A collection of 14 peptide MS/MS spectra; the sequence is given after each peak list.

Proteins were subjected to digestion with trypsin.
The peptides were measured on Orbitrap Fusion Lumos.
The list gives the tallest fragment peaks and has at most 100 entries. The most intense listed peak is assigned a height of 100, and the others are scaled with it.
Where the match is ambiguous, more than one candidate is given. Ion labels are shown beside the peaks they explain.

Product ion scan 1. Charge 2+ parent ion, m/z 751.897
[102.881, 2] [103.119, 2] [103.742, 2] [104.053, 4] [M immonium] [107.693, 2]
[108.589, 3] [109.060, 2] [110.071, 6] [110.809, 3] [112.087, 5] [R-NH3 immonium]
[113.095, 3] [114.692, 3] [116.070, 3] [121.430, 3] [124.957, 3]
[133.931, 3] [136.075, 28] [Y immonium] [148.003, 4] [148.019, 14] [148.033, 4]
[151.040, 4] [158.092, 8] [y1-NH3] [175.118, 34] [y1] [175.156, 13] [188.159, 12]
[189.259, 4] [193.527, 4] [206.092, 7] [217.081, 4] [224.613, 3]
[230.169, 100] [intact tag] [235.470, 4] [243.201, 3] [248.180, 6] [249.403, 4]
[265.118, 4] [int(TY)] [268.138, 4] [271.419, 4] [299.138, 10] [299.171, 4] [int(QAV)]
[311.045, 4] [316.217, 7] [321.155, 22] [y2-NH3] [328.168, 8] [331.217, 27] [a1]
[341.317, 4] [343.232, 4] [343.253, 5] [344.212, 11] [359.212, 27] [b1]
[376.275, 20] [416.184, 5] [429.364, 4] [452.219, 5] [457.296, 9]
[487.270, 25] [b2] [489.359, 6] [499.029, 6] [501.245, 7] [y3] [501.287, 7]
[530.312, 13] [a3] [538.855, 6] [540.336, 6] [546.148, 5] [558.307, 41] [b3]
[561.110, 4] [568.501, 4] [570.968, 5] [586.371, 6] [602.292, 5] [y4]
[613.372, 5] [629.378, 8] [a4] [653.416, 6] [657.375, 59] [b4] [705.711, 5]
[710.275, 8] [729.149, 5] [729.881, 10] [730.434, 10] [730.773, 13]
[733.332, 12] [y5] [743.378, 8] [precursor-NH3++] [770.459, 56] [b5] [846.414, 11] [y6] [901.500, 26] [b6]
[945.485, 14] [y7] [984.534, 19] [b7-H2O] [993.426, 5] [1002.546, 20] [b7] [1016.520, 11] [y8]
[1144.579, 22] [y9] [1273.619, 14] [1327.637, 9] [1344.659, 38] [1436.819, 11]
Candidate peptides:
* (tmt)-EQAVLMTYYR (99%)
Matched intensity: 59%
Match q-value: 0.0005

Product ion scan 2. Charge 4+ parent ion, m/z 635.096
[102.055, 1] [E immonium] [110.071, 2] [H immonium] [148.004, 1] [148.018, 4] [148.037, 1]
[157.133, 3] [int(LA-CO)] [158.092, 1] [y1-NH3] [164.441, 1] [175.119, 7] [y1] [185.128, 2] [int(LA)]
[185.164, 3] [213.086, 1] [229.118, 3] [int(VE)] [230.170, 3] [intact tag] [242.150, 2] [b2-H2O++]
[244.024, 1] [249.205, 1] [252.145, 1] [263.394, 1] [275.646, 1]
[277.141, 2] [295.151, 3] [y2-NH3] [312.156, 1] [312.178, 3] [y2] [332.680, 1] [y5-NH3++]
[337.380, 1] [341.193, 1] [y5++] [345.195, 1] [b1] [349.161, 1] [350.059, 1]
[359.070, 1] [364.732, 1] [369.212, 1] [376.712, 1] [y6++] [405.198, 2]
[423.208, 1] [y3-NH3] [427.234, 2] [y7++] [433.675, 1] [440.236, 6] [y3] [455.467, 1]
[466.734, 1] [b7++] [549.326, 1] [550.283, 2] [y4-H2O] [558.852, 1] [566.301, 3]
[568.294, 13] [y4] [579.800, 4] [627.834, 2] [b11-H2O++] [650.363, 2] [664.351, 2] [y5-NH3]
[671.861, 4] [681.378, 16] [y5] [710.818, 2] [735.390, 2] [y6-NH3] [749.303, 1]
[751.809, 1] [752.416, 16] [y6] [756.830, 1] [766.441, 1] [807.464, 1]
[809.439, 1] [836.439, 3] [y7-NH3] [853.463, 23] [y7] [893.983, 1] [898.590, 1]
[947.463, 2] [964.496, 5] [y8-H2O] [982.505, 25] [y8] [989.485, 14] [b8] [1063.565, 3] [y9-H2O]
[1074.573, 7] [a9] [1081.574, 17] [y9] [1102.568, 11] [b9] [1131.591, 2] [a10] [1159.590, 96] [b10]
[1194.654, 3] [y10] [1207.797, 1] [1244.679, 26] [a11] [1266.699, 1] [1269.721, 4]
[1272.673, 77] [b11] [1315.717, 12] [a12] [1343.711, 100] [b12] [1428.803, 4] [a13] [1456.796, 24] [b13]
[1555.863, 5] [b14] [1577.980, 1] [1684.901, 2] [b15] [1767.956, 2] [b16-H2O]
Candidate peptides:
* (tmt)-DRESGGTGLGLAIVETAIQQHR (99%)
Matched intensity: 89%
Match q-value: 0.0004

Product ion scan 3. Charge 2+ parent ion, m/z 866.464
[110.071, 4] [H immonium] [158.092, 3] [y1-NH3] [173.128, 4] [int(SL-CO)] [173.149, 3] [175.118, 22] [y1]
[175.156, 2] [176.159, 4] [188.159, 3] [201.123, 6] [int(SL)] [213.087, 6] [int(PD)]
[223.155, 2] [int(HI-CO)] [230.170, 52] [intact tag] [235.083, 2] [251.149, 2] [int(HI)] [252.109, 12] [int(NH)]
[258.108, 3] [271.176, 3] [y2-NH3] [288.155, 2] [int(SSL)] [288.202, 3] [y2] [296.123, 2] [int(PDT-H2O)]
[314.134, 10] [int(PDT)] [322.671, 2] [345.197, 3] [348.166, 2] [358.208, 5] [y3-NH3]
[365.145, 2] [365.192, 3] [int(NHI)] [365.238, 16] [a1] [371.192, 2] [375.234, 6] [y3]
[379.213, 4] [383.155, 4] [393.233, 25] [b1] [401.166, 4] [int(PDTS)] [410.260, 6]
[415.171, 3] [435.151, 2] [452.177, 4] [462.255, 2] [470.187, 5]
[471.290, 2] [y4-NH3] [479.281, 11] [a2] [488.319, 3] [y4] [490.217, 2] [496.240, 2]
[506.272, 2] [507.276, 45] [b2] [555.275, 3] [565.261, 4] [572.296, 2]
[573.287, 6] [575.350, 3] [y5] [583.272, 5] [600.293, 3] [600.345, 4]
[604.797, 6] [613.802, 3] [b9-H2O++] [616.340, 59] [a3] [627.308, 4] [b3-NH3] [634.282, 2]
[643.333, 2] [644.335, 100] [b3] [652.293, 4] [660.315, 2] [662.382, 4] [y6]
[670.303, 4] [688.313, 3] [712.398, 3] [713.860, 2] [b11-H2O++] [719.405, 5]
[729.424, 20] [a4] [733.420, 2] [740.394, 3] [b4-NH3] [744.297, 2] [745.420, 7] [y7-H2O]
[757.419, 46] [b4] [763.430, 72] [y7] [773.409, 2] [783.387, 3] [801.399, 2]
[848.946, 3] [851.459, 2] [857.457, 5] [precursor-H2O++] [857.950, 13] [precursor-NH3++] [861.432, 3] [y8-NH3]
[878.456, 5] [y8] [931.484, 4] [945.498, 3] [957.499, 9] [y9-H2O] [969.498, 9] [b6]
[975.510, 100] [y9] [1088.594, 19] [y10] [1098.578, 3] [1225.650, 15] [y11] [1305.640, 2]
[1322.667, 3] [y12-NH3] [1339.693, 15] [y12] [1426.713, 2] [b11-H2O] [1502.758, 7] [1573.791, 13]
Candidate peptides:
* (tmt)-YNHIPDTSSLSIR (99%)
Matched intensity: 82%
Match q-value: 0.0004

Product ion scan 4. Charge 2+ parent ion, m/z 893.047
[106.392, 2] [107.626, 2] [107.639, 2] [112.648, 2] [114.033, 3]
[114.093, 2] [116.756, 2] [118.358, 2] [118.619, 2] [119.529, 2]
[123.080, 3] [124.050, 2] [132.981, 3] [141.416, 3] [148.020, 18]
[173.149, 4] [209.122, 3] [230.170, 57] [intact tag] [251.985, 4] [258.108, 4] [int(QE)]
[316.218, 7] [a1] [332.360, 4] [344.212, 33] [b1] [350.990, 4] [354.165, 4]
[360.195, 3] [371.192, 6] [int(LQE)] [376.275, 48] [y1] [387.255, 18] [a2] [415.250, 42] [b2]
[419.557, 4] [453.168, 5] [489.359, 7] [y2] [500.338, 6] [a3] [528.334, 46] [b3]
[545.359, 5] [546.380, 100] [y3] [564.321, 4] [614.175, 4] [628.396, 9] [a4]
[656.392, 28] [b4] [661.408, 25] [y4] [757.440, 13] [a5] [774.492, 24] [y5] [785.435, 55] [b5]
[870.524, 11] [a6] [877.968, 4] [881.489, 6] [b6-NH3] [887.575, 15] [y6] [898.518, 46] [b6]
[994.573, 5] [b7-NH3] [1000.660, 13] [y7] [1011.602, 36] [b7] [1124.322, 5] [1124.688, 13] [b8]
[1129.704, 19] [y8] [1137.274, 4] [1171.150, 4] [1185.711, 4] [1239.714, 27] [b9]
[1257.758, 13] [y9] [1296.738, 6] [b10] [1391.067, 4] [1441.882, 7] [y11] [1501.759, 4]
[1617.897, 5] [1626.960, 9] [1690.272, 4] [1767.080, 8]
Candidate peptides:
* (tmt)-NALQELIIDGIK(tmt) (99%)
Matched intensity: 83%
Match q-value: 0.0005

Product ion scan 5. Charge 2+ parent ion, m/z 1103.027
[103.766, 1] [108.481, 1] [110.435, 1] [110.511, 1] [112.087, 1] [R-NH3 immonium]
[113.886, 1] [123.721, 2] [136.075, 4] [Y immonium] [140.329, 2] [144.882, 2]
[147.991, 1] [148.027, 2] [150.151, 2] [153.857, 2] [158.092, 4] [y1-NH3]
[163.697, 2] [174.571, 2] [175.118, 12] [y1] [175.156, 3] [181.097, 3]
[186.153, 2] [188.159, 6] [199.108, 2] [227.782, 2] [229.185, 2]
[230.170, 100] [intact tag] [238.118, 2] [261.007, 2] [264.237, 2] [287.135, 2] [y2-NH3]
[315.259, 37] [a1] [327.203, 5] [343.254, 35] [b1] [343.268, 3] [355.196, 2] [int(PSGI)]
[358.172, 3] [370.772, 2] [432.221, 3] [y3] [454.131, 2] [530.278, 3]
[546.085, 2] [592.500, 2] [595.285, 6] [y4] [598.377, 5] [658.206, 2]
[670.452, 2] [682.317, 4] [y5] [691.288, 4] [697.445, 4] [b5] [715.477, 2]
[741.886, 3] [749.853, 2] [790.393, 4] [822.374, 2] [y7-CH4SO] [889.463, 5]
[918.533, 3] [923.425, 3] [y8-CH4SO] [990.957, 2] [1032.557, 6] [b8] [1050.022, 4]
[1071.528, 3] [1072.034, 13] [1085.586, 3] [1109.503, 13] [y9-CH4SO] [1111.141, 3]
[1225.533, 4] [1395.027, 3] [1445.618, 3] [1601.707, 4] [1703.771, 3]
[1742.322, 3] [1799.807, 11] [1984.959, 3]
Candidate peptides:
* (tmt)-LPSGIGYDWTGM(ox)SYQER (90%)
Matched intensity: 59%
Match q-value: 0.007

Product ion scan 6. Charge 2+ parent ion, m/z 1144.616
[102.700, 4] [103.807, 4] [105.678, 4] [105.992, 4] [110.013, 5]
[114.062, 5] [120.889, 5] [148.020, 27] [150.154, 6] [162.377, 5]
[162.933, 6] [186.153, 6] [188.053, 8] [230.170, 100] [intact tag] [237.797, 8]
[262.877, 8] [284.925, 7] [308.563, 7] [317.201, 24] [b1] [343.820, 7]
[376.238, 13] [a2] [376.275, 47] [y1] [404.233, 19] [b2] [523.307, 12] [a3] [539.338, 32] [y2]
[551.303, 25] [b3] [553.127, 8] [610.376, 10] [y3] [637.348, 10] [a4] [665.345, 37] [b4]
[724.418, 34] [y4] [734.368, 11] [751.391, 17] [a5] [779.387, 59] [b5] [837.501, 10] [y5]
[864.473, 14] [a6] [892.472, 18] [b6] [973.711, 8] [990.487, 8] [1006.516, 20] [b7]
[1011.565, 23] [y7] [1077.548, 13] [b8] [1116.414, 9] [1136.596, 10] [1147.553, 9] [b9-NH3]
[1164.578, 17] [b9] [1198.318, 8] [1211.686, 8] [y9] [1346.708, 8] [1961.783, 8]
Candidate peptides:
* (tmt)-SSFNNINASISSINAYK(tmt) (99%)
Matched intensity: 74%
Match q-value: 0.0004

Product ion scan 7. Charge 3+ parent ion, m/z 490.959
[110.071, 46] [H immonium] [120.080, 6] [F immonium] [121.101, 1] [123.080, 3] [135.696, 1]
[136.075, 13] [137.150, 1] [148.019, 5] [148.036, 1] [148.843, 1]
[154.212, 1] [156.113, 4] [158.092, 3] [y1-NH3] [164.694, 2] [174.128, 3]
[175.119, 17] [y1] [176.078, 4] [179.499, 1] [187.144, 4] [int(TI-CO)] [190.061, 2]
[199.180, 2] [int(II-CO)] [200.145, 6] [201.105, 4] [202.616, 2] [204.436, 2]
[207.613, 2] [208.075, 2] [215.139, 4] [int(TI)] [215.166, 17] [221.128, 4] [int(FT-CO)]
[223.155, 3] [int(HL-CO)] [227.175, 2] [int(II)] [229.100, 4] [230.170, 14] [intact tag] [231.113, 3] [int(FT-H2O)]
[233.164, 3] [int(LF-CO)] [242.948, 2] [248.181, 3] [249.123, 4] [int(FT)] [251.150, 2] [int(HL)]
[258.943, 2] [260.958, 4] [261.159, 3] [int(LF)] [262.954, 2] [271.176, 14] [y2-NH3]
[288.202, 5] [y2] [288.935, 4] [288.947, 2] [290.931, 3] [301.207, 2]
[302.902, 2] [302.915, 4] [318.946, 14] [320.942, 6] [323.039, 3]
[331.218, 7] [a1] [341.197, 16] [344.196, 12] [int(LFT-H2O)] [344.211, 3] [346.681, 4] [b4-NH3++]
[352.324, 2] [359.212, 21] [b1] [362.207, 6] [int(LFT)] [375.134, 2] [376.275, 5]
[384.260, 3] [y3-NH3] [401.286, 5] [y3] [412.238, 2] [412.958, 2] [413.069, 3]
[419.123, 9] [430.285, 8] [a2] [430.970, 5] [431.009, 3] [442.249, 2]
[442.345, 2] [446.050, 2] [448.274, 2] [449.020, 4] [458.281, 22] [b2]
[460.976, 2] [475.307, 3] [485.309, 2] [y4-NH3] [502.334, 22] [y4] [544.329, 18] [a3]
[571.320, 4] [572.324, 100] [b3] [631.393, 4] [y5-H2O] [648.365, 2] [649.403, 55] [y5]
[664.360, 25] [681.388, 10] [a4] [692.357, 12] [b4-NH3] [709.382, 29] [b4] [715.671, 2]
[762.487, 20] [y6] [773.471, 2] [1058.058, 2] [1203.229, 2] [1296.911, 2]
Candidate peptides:
* (tmt)-EVNHLFTIIR (99%)
Matched intensity: 67%
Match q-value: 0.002

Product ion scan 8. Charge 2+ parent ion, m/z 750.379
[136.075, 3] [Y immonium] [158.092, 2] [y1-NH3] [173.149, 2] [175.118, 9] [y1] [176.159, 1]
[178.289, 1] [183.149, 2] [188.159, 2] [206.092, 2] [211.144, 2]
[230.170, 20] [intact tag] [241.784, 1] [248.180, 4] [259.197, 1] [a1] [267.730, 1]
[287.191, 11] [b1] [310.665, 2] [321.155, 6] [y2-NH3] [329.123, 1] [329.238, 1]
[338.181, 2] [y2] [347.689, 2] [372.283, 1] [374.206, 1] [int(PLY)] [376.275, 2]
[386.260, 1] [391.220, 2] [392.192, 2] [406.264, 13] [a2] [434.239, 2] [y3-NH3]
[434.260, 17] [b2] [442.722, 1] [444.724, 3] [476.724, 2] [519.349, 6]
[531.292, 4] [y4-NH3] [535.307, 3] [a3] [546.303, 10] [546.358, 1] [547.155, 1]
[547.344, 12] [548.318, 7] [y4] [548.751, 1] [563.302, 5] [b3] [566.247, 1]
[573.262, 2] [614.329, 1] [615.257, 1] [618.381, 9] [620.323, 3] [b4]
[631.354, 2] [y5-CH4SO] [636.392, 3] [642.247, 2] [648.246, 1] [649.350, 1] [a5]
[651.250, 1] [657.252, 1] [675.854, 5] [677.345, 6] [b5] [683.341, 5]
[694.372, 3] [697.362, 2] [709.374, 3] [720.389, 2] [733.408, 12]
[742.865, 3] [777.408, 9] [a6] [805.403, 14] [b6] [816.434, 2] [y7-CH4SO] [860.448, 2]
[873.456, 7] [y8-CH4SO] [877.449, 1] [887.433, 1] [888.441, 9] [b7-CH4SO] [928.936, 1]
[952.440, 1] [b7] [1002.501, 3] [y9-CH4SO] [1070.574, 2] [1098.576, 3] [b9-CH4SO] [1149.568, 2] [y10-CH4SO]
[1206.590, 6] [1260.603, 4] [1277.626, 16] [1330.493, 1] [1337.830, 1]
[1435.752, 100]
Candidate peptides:
* (tmt)-GFEGGQM(ox)PLYR (99%)
Matched intensity: 39%
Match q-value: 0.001

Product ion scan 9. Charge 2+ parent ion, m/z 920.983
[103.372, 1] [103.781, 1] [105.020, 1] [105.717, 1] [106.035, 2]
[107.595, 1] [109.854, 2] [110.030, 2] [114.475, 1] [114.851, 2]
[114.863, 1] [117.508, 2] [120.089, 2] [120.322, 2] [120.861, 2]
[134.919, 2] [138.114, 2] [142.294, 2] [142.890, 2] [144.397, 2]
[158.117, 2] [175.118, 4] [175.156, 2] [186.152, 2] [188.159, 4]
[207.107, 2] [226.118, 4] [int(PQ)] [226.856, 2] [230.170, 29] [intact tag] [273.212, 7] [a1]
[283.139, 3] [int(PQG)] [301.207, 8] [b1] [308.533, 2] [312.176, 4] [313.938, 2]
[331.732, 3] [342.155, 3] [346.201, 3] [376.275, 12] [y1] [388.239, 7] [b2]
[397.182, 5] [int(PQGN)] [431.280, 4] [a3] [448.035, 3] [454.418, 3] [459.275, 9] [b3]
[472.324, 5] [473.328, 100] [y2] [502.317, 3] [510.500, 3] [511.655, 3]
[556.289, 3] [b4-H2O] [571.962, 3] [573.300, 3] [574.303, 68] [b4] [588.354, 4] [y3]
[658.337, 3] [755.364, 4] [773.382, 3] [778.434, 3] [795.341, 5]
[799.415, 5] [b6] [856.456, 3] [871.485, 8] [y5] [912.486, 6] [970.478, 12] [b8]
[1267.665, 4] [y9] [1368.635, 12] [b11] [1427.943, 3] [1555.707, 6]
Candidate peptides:
* (tmt)-ASADPQGNPWDPK(tmt) (99%)
Matched intensity: 70%
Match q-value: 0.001

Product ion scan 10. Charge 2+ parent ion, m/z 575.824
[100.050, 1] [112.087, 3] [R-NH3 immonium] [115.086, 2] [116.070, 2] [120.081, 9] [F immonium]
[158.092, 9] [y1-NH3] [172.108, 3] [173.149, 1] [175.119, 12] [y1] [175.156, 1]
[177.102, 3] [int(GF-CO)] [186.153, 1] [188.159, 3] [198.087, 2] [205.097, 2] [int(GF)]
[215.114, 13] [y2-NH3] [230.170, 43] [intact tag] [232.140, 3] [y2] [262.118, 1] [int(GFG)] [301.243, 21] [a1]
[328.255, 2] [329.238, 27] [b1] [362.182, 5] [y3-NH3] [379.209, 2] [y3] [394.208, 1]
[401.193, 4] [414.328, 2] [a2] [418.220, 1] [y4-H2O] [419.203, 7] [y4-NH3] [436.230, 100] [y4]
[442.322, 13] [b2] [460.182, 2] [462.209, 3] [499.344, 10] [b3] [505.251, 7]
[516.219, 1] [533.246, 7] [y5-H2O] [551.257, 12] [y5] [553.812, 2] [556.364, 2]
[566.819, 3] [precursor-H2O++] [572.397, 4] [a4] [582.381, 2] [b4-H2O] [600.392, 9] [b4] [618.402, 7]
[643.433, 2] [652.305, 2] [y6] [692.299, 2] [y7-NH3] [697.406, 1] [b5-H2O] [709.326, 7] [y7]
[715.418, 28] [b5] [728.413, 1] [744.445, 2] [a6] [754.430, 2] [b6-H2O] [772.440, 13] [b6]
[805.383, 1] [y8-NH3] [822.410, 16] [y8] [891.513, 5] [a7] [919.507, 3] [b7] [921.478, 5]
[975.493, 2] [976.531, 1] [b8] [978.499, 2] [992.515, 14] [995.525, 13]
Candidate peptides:
* (tmt)-VLGTDGFGR (99%)
Matched intensity: 83%
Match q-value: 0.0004

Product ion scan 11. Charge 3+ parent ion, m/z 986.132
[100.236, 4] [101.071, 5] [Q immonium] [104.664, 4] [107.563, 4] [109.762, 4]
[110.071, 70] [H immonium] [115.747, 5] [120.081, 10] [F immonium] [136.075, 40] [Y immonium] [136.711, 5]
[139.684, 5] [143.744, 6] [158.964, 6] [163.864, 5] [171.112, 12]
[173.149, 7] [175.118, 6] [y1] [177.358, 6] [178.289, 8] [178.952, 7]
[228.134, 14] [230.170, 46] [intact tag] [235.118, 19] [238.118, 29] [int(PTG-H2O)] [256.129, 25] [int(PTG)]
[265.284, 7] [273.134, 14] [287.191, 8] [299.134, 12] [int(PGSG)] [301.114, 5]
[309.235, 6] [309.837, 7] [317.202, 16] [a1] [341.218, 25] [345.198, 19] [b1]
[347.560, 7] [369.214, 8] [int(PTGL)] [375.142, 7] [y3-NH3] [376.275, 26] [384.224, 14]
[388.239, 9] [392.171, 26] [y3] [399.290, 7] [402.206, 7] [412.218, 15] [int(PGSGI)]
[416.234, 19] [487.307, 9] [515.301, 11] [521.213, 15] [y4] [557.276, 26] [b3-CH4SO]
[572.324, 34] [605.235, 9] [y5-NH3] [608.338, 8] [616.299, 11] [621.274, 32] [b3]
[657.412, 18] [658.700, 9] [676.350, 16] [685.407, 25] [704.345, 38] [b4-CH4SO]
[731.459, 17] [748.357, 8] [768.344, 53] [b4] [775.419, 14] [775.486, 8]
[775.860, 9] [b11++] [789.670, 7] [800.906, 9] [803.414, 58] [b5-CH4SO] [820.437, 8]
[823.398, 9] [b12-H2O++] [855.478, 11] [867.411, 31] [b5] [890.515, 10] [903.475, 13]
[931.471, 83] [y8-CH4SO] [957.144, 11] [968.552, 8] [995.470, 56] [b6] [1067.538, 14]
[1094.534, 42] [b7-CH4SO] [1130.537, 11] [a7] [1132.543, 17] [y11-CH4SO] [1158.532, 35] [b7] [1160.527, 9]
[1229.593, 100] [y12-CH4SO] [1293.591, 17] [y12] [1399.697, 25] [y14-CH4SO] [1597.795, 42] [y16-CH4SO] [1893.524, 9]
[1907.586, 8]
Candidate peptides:
* (tmt)-DM(ox)EFVQYHPTGLPGSGILM(ox)TEGC(cam)R (85%)
* (tmt)-DM(ox)EFVQYHPTGLP(ox)GSGILMTEGC(cam)R (10%)
The peaks do not settle the modification site.
Matched intensity: 64%
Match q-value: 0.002

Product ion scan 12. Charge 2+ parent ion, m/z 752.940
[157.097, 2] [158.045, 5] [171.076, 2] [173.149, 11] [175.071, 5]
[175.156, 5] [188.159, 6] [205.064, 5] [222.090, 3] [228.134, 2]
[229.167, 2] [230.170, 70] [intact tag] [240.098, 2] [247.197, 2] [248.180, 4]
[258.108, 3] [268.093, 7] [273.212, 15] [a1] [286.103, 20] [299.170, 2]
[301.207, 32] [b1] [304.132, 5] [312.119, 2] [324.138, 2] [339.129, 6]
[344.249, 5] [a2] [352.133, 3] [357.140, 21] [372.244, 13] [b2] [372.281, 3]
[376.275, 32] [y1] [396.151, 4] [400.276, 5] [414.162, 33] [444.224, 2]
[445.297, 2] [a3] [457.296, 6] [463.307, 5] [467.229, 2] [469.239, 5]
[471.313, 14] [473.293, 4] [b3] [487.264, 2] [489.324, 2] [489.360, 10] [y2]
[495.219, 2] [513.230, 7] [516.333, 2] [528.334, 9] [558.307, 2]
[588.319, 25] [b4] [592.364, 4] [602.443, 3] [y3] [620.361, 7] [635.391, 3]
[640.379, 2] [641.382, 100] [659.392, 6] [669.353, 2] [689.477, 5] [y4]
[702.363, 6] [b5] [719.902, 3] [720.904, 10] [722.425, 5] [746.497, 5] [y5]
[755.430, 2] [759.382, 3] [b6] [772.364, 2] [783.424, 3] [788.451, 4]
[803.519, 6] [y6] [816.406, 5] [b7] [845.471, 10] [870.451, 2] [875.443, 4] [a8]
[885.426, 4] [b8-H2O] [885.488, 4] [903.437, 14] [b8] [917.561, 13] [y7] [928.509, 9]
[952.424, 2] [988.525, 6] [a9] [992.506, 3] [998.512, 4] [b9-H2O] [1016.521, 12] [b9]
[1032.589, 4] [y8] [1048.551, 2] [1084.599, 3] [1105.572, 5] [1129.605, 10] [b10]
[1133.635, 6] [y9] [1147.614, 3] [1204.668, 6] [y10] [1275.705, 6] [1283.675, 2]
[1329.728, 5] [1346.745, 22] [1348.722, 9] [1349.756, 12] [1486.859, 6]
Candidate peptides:
* (tmt)-AATDNGGSLIK(tmt) (99%)
Matched intensity: 40%
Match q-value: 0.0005

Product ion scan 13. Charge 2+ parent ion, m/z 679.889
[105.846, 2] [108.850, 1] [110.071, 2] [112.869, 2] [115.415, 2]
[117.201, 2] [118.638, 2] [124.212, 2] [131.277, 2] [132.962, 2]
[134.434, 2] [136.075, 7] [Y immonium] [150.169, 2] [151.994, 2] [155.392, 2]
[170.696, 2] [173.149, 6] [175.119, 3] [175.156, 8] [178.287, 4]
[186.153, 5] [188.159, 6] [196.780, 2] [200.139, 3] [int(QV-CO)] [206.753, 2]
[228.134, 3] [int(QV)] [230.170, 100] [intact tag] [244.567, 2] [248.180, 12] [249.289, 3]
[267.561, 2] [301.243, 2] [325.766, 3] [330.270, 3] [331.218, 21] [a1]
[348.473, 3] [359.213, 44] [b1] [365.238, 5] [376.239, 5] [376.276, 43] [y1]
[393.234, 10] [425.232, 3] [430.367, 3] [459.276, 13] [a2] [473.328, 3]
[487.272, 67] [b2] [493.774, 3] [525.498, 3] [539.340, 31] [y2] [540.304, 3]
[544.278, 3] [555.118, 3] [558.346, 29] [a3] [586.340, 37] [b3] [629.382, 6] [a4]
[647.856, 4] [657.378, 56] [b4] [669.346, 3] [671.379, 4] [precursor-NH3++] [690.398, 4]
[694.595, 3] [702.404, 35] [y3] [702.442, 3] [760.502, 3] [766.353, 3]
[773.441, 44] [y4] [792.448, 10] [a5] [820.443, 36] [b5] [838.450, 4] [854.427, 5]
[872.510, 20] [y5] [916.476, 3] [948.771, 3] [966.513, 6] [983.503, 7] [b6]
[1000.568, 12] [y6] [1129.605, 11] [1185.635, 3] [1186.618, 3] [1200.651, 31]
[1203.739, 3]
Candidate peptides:
* (tmt)-EQVAYYK(tmt) (99%)
Matched intensity: 73%
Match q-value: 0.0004

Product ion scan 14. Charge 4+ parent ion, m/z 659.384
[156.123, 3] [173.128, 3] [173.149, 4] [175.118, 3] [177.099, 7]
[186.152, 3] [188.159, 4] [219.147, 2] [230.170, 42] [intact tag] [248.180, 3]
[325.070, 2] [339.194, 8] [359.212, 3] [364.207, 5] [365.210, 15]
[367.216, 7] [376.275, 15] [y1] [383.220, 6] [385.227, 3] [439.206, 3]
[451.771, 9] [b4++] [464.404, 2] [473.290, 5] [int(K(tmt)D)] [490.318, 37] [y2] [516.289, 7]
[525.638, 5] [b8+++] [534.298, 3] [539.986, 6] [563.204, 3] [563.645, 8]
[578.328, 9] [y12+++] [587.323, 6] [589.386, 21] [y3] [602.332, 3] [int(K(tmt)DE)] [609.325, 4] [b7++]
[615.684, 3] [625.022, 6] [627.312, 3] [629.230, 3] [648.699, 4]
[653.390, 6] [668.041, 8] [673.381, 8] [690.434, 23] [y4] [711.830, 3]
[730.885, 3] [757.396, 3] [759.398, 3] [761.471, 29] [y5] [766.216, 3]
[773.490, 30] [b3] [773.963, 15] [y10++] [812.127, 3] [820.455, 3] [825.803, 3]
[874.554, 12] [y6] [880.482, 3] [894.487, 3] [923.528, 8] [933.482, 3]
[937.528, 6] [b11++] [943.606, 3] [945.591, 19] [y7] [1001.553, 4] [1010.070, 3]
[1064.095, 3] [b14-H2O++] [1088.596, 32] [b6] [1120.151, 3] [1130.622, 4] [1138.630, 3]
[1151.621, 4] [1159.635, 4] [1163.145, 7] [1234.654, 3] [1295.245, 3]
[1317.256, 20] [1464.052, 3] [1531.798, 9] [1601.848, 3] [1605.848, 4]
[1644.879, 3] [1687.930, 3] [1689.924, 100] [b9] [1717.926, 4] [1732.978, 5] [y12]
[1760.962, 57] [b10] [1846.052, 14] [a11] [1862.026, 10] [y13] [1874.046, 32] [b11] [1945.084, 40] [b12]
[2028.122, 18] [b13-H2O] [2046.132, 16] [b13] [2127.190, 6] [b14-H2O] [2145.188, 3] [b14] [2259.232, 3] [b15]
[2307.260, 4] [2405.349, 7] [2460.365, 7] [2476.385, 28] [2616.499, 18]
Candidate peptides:
* (tmt)-AK(tmt)DEADEK(tmt)DAIATVNK(tmt) (99%)
Matched intensity: 64%
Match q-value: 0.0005